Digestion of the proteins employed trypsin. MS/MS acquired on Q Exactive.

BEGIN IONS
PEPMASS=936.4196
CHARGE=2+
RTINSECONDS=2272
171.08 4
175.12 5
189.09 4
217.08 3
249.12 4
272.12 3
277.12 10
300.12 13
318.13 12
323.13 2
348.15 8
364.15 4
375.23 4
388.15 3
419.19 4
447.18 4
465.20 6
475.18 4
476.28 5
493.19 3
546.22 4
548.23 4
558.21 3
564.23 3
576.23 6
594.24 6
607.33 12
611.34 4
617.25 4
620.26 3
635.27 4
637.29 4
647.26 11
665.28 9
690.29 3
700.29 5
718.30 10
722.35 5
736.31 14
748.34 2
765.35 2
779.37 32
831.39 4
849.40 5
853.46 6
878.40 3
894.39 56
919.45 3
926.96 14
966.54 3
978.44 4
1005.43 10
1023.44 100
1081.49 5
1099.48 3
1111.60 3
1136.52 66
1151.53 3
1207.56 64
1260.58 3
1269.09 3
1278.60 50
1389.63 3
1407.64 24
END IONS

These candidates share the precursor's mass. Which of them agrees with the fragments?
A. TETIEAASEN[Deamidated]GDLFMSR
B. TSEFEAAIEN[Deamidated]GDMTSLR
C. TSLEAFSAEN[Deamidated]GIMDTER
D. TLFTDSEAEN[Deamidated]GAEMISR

B, TSEFEAAIEN[Deamidated]GDMTSLR.

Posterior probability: 0.99
Explained peaks: [(175.12, "y1"), (375.23, "y3"), (476.28, "y4"), (607.33, "y5"), (722.35, "y6"), (779.37, "y7"), (894.39, "y8"), (1023.44, "y9"), (1136.52, "y10"), (1207.56, "y11"), (1278.60, "y12"), (1407.64, "y13"), (189.09, "b2"), (318.13, "b3"), (465.20, "b4"), (594.24, "b5"), (665.28, "b6"), (736.31, "b7"), (849.40, "b8"), (978.44, "b9"), (1005.43, "y9-H2O"), (1260.58, "y12-H2O"), (1389.63, "y13-H2O"), (171.08, "b2-H2O"), (300.12, "b3-H2O"), (447.18, "b4-H2O"), (576.23, "b5-H2O"), (647.26, "b6-H2O"), (718.30, "b7-H2O"), (831.39, "b8-H2O"), (217.08, "int SE"), (249.12, "int EF-CO"), (272.12, "int EAA"), (277.12, "int EF"), (348.15, "int FEA"), (364.15, "int SEF"), (419.19, "int FEAA"), (493.19, "int SEFE")]